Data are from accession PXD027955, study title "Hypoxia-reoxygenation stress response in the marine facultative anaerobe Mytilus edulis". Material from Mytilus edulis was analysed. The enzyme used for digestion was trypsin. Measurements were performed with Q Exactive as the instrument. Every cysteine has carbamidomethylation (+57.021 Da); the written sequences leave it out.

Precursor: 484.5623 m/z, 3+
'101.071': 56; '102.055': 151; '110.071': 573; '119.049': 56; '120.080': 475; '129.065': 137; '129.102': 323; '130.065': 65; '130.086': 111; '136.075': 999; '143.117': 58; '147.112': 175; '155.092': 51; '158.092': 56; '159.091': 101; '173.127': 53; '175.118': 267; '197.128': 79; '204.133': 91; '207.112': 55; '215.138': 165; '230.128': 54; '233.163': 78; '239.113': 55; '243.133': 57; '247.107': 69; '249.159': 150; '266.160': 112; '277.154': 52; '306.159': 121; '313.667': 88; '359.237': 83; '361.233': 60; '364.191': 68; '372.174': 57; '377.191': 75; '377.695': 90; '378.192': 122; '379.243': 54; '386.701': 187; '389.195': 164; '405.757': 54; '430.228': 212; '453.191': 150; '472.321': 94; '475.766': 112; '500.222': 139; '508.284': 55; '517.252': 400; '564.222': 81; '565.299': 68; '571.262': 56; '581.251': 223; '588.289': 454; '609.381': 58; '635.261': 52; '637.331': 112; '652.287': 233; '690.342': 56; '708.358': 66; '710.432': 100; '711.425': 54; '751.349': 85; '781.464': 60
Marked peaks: y1 at 175.118 | y2 at 306.159 | y3 at 453.191 | y4 at 581.251 | y5 at 652.287 | b2 at 266.160 | b3 at 379.243 | b4 at 508.284 | b5 at 637.331 | y1-NH3 at 158.092 | y3-CH4SO at 389.195 | y4-CH4SO at 517.252 | y4-NH3 at 564.222 | y5-CH4SO at 588.289 | y5-NH3 at 635.261 | y6-CH4SO at 751.349 | b3-H2O at 361.233 | int. LEE at 372.174 | immonium Q at 101.071 | immonium E at 102.055 | immonium H at 110.071 | immonium Y at 136.075
Best match: HKLEEYAQM(ox)MR - 85%; HKLEEYAQMM(ox)R - 15%
These differ only in where the modification sits.
Modified residues: oxidation on M9 | Calculated monoisotopic mass: 1450.6697 Da | Bond coverage: 9 of 10 | Protein's organism: Mytilus edulis | Observed mass: 1450.665 Da | Stretches of unproven order: H1-K2